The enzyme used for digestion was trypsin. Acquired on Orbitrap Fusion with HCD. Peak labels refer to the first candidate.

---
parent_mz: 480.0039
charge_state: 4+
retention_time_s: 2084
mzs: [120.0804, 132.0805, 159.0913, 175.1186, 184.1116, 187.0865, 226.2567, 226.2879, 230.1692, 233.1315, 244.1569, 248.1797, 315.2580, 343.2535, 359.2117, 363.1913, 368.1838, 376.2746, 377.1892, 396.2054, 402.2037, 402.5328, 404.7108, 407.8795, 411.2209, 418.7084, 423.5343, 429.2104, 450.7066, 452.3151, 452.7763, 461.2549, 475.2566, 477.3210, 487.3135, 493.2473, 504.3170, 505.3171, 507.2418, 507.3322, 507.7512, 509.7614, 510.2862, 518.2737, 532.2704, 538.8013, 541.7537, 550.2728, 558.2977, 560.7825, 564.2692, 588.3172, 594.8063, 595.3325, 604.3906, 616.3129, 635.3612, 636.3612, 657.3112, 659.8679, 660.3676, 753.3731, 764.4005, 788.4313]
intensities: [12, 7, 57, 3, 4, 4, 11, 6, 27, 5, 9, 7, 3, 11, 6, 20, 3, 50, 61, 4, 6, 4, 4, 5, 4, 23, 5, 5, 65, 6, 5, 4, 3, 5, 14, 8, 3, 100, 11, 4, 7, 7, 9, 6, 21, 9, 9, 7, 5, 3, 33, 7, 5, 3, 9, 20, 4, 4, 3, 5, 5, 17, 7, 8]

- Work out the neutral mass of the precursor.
  The calculation (m/z − 1.00728) × 4 returns 1915.986 Da.

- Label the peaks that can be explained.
  159.0913 [imm(W)], 230.1692 [tag ion], 244.1569 [y2-18^2], 359.2117 [b1], 368.1838 [b4-18^2], 376.2746 [y1], 377.1892 [b4^2], 450.7066 [b5^2], 505.3171 [y2], 564.2692 [b7^2], 588.3172 [a3], 604.3906 [y3], 616.3129 [b3], 657.3112 [b8^2], 753.3731 [b4]

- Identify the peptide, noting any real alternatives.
  [+229.1629]-EQEHM[+15.9949]INWVEK[+229.1629], high

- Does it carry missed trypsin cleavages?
  Zero.

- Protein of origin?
  ATP synthase peripheral stalk subunit b, mitochondrial (ATP5PB, P24539), residues 211 to 221.